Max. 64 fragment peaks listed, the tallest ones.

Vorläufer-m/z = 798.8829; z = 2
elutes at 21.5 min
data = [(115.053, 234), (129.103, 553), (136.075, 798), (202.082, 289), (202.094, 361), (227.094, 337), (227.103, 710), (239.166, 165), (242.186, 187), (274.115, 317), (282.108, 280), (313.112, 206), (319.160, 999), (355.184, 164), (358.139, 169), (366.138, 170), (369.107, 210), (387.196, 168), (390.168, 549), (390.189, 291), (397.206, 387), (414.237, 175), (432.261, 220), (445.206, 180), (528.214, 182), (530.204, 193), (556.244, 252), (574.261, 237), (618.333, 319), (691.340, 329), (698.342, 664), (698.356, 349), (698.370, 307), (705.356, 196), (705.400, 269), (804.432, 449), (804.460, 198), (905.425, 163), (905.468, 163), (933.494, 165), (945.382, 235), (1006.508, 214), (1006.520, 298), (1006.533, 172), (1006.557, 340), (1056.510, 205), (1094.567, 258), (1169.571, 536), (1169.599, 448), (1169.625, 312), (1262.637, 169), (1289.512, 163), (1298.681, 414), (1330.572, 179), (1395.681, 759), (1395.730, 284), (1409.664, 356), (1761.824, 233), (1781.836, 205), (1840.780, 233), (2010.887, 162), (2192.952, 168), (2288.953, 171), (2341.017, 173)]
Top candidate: SNPEYTTVSWLKDG
Confidence: very high
Modifications: none
Formula: C71H105N17O25
Calculated monoisotopic mass: 1595.7468 Da
Precursor error: +2.8 ppm
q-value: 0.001
Organism: Homo sapiens
Stretches of unproven order: S1-N2, P3-E4, W10-L11, K12-G14
Interpreted peaks:
136.075 → Y immonium
202.082 → b2
282.108 → b3-NH3
319.160 → y3
390.168 → int(PEY)
414.237 → y4-H2O
618.333 → y5
698.342 → y12++
705.356 → y6
804.432 → y7
905.468 → y8
1006.520 → y9
1169.571 → y10
1395.681 → y12

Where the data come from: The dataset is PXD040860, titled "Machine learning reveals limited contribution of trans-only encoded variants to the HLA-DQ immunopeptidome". Sample origin: Homo sapiens. Sample details: run type: fraction series; strain: IHW09004; material: HLA-homozygous B lymphoblastoid cells; medium: RPMI with 15% fetal bovine serum and sodium pyruvate; extract: HLA-DQ-bound peptides (SPVL3 antibody affinity eluate); fraction: RP-HPLC fraction 22. Note that the peptides were measured with no protease digestion. Note that the instrument was TripleTOF 5600.